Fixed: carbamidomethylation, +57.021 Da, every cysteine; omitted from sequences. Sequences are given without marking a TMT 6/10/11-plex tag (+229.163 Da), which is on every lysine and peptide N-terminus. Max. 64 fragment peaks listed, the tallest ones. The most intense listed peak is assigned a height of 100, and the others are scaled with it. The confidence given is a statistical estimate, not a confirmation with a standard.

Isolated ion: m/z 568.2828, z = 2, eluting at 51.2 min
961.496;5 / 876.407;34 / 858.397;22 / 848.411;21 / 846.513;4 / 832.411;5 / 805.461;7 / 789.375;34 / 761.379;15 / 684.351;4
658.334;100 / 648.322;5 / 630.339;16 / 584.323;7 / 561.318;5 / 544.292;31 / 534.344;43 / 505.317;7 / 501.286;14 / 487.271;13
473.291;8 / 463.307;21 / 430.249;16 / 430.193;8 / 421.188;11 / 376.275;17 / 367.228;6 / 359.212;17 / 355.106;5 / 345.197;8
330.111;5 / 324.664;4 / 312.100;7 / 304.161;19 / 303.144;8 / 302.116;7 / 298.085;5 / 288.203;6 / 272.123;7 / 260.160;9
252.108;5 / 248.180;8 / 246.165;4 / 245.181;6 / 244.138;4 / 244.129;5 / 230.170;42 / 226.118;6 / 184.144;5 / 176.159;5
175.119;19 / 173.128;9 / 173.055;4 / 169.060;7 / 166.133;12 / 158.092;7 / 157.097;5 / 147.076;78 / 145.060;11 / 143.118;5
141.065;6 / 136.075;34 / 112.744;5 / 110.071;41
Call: EAGGNMSIQ (prob. 99%)
Matched intensity: 49%; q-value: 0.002; Neutral mass: 1134.551 Da; Cleavage: one end was not made by the enzyme; Order not fixed by the main ion series: none
Ions assigned: 147.076 -> y1 +Q, 260.160 -> y2 +I, 359.212 -> b1 +E, 430.249 -> b2 +A, 487.271 -> b3 +G, 544.292 -> b4 +G, 658.334 -> b5 +N, 789.375 -> b6 +M, 876.407 -> b7 +S, 858.397 -> b7-18, 630.339 -> a5, 761.379 -> a6, 848.411 -> a7, 230.170 -> intact tag

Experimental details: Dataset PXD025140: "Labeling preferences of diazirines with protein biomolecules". The sample derives from Homo sapiens. Experimental condition: strain: SK-N-SH; material: cells; extract: streptavidin enrichment of probe-labelled proteins, tryptic peptides; fraction: fraction 1. Proteins were cut into peptides with trypsin. Instrument = Orbitrap Fusion; fragmentation = HCD.